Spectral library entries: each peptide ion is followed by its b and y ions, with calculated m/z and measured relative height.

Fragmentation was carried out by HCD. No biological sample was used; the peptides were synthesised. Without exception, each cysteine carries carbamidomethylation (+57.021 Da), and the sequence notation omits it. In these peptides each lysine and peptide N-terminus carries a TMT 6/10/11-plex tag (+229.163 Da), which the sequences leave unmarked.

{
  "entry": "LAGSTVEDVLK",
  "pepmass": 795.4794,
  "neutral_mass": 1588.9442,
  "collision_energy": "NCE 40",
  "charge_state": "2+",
  "mass": [343.25, 376.28, 414.29, 471.31, 489.36, 558.34, 588.43, 659.39, 703.46, 758.46, 832.50, 887.50, 931.57, 1002.53, 1101.60, 1119.65, 1176.67, 1214.68, 1247.70],
  "relInt": [61.0, 100.0, 33.0, 14.0, 31.0, 23.0, 37.0, 27.0, 16.0, 17.0, 12.0, 10.0, 6.0, 45.0, 13.0, 3.0, 3.0, 4.0, 9.0],
  "ann": ["b(1)", "y(1)", "b(2)", "b(3)", "y(2)", "b(4)", "y(3)", "b(5)", "y(4)", "b(6)", "y(5)", "b(7)", "y(6)", "b(8)", "b(9)", "y(8)", "y(9)", "b(10)", "y(10)"]
}

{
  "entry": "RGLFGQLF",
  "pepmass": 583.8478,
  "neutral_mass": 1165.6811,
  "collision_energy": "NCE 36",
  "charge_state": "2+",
  "mass": [166.09, 279.17, 352.23, 380.74, 386.27, 443.29, 444.77, 501.31, 556.38, 703.45, 760.47, 888.53, 1001.61],
  "relInt": [20.0, 11.0, 3.0, 12.0, 4.0, 2.0, 100.0, 19.0, 5.0, 5.0, 21.0, 54.0, 4.0],
  "ann": ["y(1)", "y(2)", "b(4)²⁺", "b(5)²⁺", "b(1)", "b(2)", "b(6)²⁺", "b(7)²⁺", "b(3)", "b(4)", "b(5)", "b(6)", "b(7)"]
}

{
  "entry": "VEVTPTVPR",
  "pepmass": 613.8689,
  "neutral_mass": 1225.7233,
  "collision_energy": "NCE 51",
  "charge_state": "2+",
  "mass": [175.12, 272.17, 329.24, 371.24, 458.28, 472.29, 557.35, 569.34, 658.40, 670.39, 769.46, 856.50],
  "relInt": [47.0, 35.0, 33.0, 6.0, 100.0, 2.0, 46.0, 8.0, 30.0, 1.0, 2.0, 2.0],
  "ann": ["y(1)", "y(2)", "b(1)", "y(3)", "b(2)", "y(4)", "b(3)", "y(5)", "b(4)", "y(6)", "y(7)", "b(6)"]
}

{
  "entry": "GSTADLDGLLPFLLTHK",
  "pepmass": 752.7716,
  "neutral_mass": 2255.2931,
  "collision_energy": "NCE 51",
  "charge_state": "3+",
  "mass": [257.17, 287.19, 307.69, 374.22, 376.28, 475.27, 513.33, 546.31, 614.38, 661.34, 727.47, 774.42, 840.55, 889.45, 946.47, 1059.55],
  "relInt": [8.0, 7.0, 2.0, 11.0, 40.0, 20.0, 23.0, 18.0, 14.0, 100.0, 5.0, 7.0, 2.0, 35.0, 36.0, 5.0],
  "ann": ["y(2)²⁺", "b(1)", "y(3)²⁺", "b(2)", "y(1)", "b(3)", "y(2)", "b(4)", "y(3)", "b(5)", "y(4)", "b(6)", "y(5)", "b(7)", "b(8)", "b(9)"]
}

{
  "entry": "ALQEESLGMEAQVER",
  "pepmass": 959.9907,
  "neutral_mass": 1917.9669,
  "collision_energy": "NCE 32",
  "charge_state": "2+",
  "mass": [175.12, 301.21, 304.16, 403.23, 414.29, 531.29, 542.35, 602.33, 671.39, 731.37, 800.44, 862.41, 887.47, 919.43],
  "relInt": [67.0, 100.0, 8.0, 8.0, 53.0, 6.0, 42.0, 42.0, 30.0, 8.0, 34.0, 5.0, 32.0, 23.0],
  "ann": ["y(1)", "b(1)", "y(2)", "y(3)", "b(2)", "y(4)", "b(3)", "y(5)", "b(4)", "y(6)", "b(5)", "y(7)", "b(6)", "y(8)"]
}

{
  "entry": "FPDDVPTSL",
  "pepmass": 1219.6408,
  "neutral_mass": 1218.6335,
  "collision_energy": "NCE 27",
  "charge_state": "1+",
  "mass": [377.24, 417.23, 474.29, 516.30, 589.32, 704.35, 803.41, 843.41, 900.47, 1001.51, 1088.55],
  "relInt": [27.0, 21.0, 1.0, 1.0, 28.0, 100.0, 94.0, 24.0, 4.0, 6.0, 7.0],
  "ann": ["b(1)", "y(4)", "b(2)", "y(5)", "b(3)", "b(4)", "b(5)", "y(8)", "b(6)", "b(7)", "b(8)"]
}

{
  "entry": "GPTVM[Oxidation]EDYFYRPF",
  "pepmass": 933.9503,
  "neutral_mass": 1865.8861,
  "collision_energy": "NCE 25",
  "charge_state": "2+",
  "mass": [263.14, 287.19, 384.24, 419.24, 485.29, 582.30, 584.36, 729.37, 731.40, 790.86, 802.88, 851.41, 892.44, 975.47, 1007.46, 1136.50, 1283.54, 1285.60, 1580.71],
  "relInt": [26.0, 24.0, 2.0, 7.0, 6.0, 5.0, 16.0, 6.0, 4.0, 7.0, 98.0, 5.0, 100.0, 57.0, 10.0, 4.0, 5.0, 4.0, 3.0],
  "ann": ["y(2)", "b(1)", "b(2)", "y(3)", "b(3)", "y(4)", "b(4)", "y(5)", "b(5)", "y(12)²⁺", "b(11)²⁺", "b(12)²⁺", "y(6)", "b(7)", "y(7)", "y(8)", "y(9)", "b(9)", "y(12)"]
}

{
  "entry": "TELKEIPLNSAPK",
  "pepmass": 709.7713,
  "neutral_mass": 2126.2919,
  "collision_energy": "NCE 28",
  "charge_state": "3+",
  "mass": [237.17, 316.20, 331.22, 376.28, 460.26, 465.80, 473.33, 478.29, 530.33, 544.37, 586.87, 631.40, 635.39, 691.94, 745.44, 748.96, 777.98, 792.47, 827.99, 834.53, 858.52, 876.52, 899.05, 930.60, 955.58, 1059.65, 1068.66, 1172.73, 1197.70, 1382.87, 1496.91, 1583.94, 1654.98],
  "relInt": [2.0, 5.0, 4.0, 9.0, 9.0, 10.0, 87.0, 4.0, 100.0, 11.0, 79.0, 15.0, 11.0, 15.0, 19.0, 16.0, 2.0, 12.0, 11.0, 3.0, 7.0, 1.0, 3.0, 4.0, 49.0, 18.0, 4.0, 14.0, 2.0, 1.0, 1.0, 1.0, 2.0],
  "ann": ["y(2)²⁺", "y(4)²⁺", "b(1)", "y(1)", "b(2)", "b(4)²⁺", "y(2)", "y(7)²⁺", "b(5)²⁺", "y(3)", "b(6)²⁺", "y(4)", "b(7)²⁺", "b(8)²⁺", "y(5)", "b(9)²⁺", "y(10)²⁺", "b(10)²⁺", "b(11)²⁺", "y(11)²⁺", "y(6)", "b(12)²⁺", "y(12)²⁺", "b(4)", "y(7)", "b(5)", "y(8)", "b(6)", "y(9)", "b(8)", "b(9)", "b(10)", "b(11)"]
}

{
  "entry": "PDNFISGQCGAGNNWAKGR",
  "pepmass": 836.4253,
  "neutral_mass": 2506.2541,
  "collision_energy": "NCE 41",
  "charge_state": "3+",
  "mass": [175.12, 232.14, 295.20, 330.72, 423.76, 442.25, 480.78, 556.29, 566.31, 589.40, 601.83, 630.34, 660.44, 703.36, 710.36, 774.39, 802.90, 816.45, 846.51, 903.48, 960.50, 1033.51, 1074.60, 1088.56, 1131.62, 1167.08, 1202.66, 1259.68, 1305.61, 1376.65, 1419.71, 1547.71, 1604.79, 1691.82, 1804.91],
  "relInt": [15.0, 13.0, 4.0, 3.0, 6.0, 66.0, 3.0, 71.0, 5.0, 8.0, 4.0, 6.0, 16.0, 100.0, 10.0, 2.0, 5.0, 55.0, 9.0, 26.0, 24.0, 4.0, 4.0, 17.0, 23.0, 7.0, 9.0, 20.0, 4.0, 4.0, 17.0, 5.0, 9.0, 20.0, 4.0],
  "ann": ["y(1)", "y(2)", "y(3)²⁺", "y(4)²⁺", "y(5)²⁺", "b(2)", "y(6)²⁺", "b(3)", "y(8)²⁺", "y(3)", "y(9)²⁺", "y(10)²⁺", "y(4)", "b(4)", "y(11)²⁺", "y(12)²⁺", "y(13)²⁺", "b(5)", "y(5)", "b(6)", "b(7)", "y(17)²⁺", "y(7)", "b(8)", "y(8)", "b(18)²⁺", "y(9)", "y(10)", "b(10)", "b(11)", "y(11)", "b(13)", "y(13)", "y(14)", "y(15)"]
}

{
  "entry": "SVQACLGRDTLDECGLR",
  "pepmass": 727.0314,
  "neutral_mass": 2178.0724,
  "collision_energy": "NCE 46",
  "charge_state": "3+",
  "mass": [175.12, 288.20, 317.20, 345.22, 416.27, 505.26, 544.33, 551.31, 608.82, 615.37, 634.30, 659.34, 749.32, 773.40, 775.40, 837.92, 862.41, 888.48, 945.50, 963.46, 1078.48, 1317.68],
  "relInt": [100.0, 7.0, 56.0, 14.0, 55.0, 33.0, 77.0, 2.0, 7.0, 43.0, 50.0, 8.0, 11.0, 13.0, 19.0, 3.0, 7.0, 4.0, 4.0, 14.0, 5.0, 3.0],
  "ann": ["y(1)", "y(2)", "b(1)", "y(3)", "b(2)", "y(4)", "b(3)", "b(8)²⁺", "b(9)²⁺", "b(4)", "y(5)", "b(10)²⁺", "y(6)", "b(12)²⁺", "b(5)", "b(13)²⁺", "y(7)", "b(6)", "b(7)", "y(8)", "y(9)", "b(10)"]
}

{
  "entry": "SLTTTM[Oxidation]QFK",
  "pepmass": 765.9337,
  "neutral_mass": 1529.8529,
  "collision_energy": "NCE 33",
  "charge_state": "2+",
  "mass": [317.20, 376.28, 430.29, 523.34, 531.33, 632.38, 651.40, 733.43],
  "relInt": [41.7, 41.7, 41.7, 25.0, 33.3, 16.7, 16.7, 100.0],
  "ann": ["b(1)", "y(1)", "b(2)", "y(2)", "b(3)", "b(4)", "y(3)", "b(5)"]
}

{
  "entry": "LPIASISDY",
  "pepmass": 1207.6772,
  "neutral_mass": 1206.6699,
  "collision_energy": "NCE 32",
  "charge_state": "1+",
  "mass": [182.08, 297.11, 343.25, 384.14, 440.31, 497.22, 553.39, 584.26, 624.43, 655.29, 711.46, 824.54, 865.43, 911.58, 1026.60],
  "relInt": [2.0, 1.0, 100.0, 4.0, 14.0, 1.0, 42.0, 2.0, 45.0, 2.0, 58.0, 24.0, 24.0, 12.0, 30.0],
  "ann": ["y(1)", "y(2)", "b(1)", "y(3)", "b(2)", "y(4)", "b(3)", "y(5)", "b(4)", "y(6)", "b(5)", "b(6)", "y(8)", "b(7)", "b(8)"]
}

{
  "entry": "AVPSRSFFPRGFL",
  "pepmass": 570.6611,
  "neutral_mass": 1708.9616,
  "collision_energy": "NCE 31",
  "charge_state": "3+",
  "mass": [132.10, 279.17, 295.18, 301.21, 368.71, 370.73, 400.28, 414.25, 487.78, 561.32, 563.81, 584.36, 589.35, 609.85, 655.85, 705.39, 736.41, 883.48, 970.51],
  "relInt": [23.5, 15.1, 8.4, 19.3, 5.9, 81.5, 70.6, 15.1, 16.8, 100.0, 5.0, 16.8, 62.2, 5.0, 15.1, 13.4, 29.4, 17.7, 37.0],
  "ann": ["y(1)", "y(2)", "y(5)²⁺", "b(1)", "y(6)²⁺", "b(5)²⁺", "b(2)", "b(6)²⁺", "b(7)²⁺", "b(8)²⁺", "y(9)²⁺", "b(4)", "y(5)", "b(9)²⁺", "y(11)²⁺", "y(12)²⁺", "y(6)", "y(7)", "y(8)"]
}

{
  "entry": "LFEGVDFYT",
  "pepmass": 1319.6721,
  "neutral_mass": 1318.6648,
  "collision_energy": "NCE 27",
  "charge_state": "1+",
  "mass": [343.25, 490.32, 619.37, 676.39, 775.46, 830.36, 890.48, 977.43, 1037.55, 1200.61],
  "relInt": [13.0, 13.0, 31.0, 15.0, 36.0, 2.0, 100.0, 5.0, 61.0, 70.0],
  "ann": ["b(1)", "b(2)", "b(3)", "b(4)", "b(5)", "y(7)", "b(6)", "y(8)", "b(7)", "b(8)"]
}